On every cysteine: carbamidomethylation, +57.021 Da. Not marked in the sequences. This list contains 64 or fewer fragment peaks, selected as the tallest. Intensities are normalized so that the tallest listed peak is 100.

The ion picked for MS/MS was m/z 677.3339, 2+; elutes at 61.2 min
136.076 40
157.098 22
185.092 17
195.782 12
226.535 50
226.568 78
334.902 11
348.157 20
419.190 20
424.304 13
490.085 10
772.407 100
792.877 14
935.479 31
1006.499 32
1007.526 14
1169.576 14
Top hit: SPYAYPVTWGGR, probability 90%
PTMs: none; Formula: C64H88N16O17; Mass error: +1.4 ppm; Explained intensity: 59%; Bonds covered: 4 of 11; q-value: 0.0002; Organism: Fervidobacterium gondwanense; Neutral mass: 1352.653 Da
Peaks accounted for:
136.076 40 Imm-Y
157.098 22 a2
185.092 17 b2
195.782 12 none
226.535 50 none
226.568 78 none
334.902 11 none
348.157 20 b3
419.190 20 b4
424.304 13 none
490.085 10 none
772.407 100 y7
792.877 14 none
935.479 31 y8
1006.499 32 y9
1007.526 14 none
1169.576 14 y10

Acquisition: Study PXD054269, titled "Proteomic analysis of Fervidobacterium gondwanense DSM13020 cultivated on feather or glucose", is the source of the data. The sample is from Fervidobacterium gondwanense DSM 13020. Sample conditions: strain: DSM 13020; genome: CP126501. The proteins had been digested by trypsin. Mass spectrometer used: Orbitrap Exploris 480.